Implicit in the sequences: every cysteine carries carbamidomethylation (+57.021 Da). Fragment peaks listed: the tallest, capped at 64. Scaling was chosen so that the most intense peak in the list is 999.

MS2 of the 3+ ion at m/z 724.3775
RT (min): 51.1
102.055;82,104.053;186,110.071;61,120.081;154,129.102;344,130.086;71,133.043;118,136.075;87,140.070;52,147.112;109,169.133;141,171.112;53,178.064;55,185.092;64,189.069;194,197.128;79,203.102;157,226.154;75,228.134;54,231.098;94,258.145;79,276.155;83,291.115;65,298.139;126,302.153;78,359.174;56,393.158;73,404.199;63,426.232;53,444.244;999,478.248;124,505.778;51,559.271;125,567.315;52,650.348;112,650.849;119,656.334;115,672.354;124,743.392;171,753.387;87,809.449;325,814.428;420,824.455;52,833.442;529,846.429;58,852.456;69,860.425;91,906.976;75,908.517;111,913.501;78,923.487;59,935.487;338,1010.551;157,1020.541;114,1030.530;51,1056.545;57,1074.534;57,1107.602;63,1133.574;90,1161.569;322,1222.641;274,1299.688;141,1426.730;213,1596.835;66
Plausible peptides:
  MGIGFPSRVSEPVAALDPAEK: 0.99
Chemical formula: C96H155N25O30S; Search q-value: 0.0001; Organism: Homo sapiens; Observed mass: 2170.111 Da; Residues the ladder does not order: P6-R8, V9-E11, P18-A19
Assigned peaks:
102.055;82 <immonium E>,104.053;186 <immonium M>,110.071;61 <unassigned>,120.081;154 <immonium F>,129.102;344 <y1-H2O>,130.086;71 <y1-NH3>,133.043;118 <unassigned>,136.075;87 <unassigned>,140.070;52 <unassigned>,147.112;109 <y1>,169.133;141 <internal PV-CO>,171.112;53 <internal GI>,178.064;55 <unassigned>,185.092;64 <internal PS>,189.069;194 <b2>,197.128;79 <internal PV>,203.102;157 <unassigned>,226.154;75 <unassigned>,228.134;54 <internal GIG>,231.098;94 <unassigned>,258.145;79 <y2-H2O>,276.155;83 <y2>,291.115;65 <unassigned>,298.139;126 <internal PAE>,302.153;78 <b3>,359.174;56 <b4>,393.158;73 <unassigned>,404.199;63 <unassigned>,426.232;53 <y4-H2O>,444.244;999 <y4>,478.248;124 <unassigned>,505.778;51 <y10²⁺>,559.271;125 <y5>,567.315;52 <internal PVAALD>,650.348;112 <unassigned>,650.849;119 <unassigned>,656.334;115 <internal PSRVSE>,672.354;124 <y6>,743.392;171 <y7>,753.387;87 <unassigned>,809.449;325 <unassigned>,814.428;420 <y8>,824.455;52 <unassigned>,833.442;529 <y16²⁺>,846.429;58 <b8>,852.456;69 <unassigned>,860.425;91 <unassigned>,906.976;75 <y17²⁺>,908.517;111 <unassigned>,913.501;78 <y9>,923.487;59 <unassigned>,935.487;338 <y18²⁺>,1010.551;157 <y10>,1020.541;114 <y20²⁺>,1030.530;51 <unassigned>,1056.545;57 <unassigned>,1074.534;57 <unassigned>,1107.602;63 <unassigned>,1133.574;90 <a11>,1161.569;322 <b11>,1222.641;274 <unassigned>,1299.688;141 <unassigned>,1426.730;213 <unassigned>,1596.835;66 <unassigned>

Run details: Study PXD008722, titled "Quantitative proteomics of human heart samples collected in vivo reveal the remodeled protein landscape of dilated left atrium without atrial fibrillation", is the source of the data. The specimen is from Homo sapiens. Sample conditions: material: right atrium biopsy; clinical group: mitral valve regurgitation; fraction: 9. Digested with trypsin. MS instrument: Q Exactive | fragmentation: HCD.